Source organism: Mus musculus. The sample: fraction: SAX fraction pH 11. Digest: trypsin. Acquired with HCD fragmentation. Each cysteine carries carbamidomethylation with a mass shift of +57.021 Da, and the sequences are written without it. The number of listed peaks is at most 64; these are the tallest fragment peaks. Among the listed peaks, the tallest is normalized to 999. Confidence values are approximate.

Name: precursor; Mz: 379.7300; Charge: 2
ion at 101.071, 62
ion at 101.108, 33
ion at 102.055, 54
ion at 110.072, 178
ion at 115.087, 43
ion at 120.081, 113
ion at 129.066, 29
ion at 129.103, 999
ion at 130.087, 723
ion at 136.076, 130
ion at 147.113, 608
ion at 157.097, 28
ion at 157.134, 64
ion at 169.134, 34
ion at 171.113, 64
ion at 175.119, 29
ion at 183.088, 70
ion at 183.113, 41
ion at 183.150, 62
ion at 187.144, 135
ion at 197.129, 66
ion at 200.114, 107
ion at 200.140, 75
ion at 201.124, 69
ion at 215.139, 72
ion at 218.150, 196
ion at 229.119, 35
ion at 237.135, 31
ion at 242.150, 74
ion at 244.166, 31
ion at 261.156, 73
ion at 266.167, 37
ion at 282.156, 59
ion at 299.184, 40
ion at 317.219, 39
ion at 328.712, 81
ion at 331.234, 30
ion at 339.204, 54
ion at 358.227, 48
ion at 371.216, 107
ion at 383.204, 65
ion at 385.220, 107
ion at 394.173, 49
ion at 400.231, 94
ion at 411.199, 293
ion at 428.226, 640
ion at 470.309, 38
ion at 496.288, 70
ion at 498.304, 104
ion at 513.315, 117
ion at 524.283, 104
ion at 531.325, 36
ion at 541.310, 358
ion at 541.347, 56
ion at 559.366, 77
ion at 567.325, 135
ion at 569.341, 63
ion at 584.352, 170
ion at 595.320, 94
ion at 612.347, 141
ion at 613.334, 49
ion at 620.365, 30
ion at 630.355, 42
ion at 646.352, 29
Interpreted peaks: y1 at 147.113, y2 at 218.150, y3 at 331.234, y6 at 630.355, b4 at 428.226, b5 at 541.310, b6 at 612.347, y1-18 at 129.103, y1-17 at 130.087, y2-18 at 200.140, y2-17 at 201.124, y6-17 at 613.334, b4-17 at 411.199, b5-17 at 524.283, b6-17 at 595.320, a1 at 101.108, a4 at 400.231, a5 at 513.315, a6 at 584.352, parent-17(2+) at 371.216, Q immonium at 101.071
Rank 1: KGQNLAK - medium, 80%; or EAARLAK - very low, 10%
The evidence is split between these peptides.
Measured neutral mass: 757.445 Da